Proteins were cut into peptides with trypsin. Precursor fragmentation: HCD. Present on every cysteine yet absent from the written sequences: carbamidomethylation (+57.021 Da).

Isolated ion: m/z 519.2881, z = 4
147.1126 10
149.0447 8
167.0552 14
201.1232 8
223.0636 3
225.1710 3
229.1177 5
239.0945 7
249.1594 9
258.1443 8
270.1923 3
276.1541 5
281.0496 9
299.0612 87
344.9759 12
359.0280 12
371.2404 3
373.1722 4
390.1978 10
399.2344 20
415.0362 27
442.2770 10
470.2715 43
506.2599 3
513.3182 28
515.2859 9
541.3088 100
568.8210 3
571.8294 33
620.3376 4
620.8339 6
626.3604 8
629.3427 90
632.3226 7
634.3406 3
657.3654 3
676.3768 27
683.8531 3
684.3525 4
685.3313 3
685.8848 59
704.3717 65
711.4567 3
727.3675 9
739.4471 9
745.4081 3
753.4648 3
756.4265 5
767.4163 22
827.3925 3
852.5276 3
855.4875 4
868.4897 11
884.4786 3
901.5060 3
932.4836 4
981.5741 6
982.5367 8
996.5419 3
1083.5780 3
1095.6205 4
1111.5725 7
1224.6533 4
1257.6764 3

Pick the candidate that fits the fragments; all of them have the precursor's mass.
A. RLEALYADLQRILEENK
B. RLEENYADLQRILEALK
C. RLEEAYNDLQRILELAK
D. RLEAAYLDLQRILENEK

D fits best.

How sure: 0.99
Interpreted peaks:
147.1126,y1
201.1232,int. LD-CO
229.1177,int. LD
258.1443,y2-H2O
270.1923,b2
276.1541,y2
371.2404,a3
373.1722,y3-NH3
390.1978,y3
399.2344,b3
442.2770,a4
470.2715,b4
515.2859,y8²⁺
541.3088,b5
571.8294,y9²⁺
620.3376,y10-H2O²⁺
620.8339,y10-NH3²⁺
629.3427,y10²⁺
632.3226,y5
676.3768,a6
685.8848,y11²⁺
704.3717,b6
745.4081,y6
767.4163,y12²⁺
884.4786,y7-NH3
901.5060,y7
932.4836,b8
1257.6764,y10